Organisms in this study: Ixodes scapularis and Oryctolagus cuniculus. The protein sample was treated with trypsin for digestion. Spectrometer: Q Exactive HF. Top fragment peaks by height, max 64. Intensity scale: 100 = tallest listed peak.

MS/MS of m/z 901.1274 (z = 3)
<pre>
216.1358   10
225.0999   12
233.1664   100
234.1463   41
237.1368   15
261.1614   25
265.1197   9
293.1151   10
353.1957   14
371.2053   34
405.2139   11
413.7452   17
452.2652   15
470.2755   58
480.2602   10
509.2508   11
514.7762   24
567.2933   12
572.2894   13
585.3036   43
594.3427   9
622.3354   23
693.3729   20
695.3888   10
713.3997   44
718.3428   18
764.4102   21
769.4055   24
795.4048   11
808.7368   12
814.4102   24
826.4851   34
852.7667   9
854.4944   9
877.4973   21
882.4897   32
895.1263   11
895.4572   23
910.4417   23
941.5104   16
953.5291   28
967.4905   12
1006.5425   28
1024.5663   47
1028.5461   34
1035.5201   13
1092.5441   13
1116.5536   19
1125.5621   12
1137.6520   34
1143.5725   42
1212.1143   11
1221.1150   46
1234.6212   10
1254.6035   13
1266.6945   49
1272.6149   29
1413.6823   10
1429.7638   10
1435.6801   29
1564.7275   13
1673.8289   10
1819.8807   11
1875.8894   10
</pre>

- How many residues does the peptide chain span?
  It contains 24 residues.

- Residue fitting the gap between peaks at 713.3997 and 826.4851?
  Between the peaks lies a gap of 113.0854, matching leucine or isoleucine (L/I), for which the residue mass is 113.0841.

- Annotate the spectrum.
  234.1463 = y2 +SK, 371.2053 = y3 +H, 470.2755 = y4 +V, 585.3036 = y5 +D, 713.3997 = y6 +K, 826.4851 = y7 +I, 413.7452 = y7++, 941.5104 = y8 +D, 1028.5461 = y9 +S, 514.7762 = y9++, 1143.5725 = y10 +D, 572.2894 = y10++, 1272.6149 = y11 +E, 1435.6801 = y12 +Y, 718.3428 = y12++, 1564.7275 = y13 +E, 1819.8807 = y16 +AAL, 910.4417 = y16++, 1035.5201 = y18++ +HL, 1092.5441 = y19++ +N, 1221.1150 = y22++ +SGL, 814.4102 = y22+++, 261.1614 = b2 +FI, 405.2139 = b4 +SG, 769.4055 = b7 +LNH, 882.4897 = b8 +L, 953.5291 = b9 +A, 1024.5663 = b10 +A, 1137.6520 = b11 +L, 1266.6945 = b12 +E, 1429.7638 = b13 +Y, 1673.8289 = b15 +ED, 1875.8894 = b17 +SD, 1116.5536 = b20++ +IKD, 1234.6212 = b22++ +VH, 216.1358 = y2-H2O, 353.1957 = y3-H2O, 452.2652 = y4-H2O, 567.2933 = y5-H2O, 695.3888 = y6-H2O, 1125.5621 = y10-H2O, 1254.6035 = y11-H2O, 1212.1143 = y22-H2O++, 233.1664 = a2, 854.4944 = a8, 895.1263 = p-H2O+++, 895.4572 = p-NH3+++, 225.0999 = internal HS, 237.1368 = internal VH, 265.1197 = internal EY-CO, 293.1151 = internal EY, 480.2602 = internal KDVH

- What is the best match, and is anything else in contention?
  FISGLNHLAALEYEDSDIKDVHSK (0.99)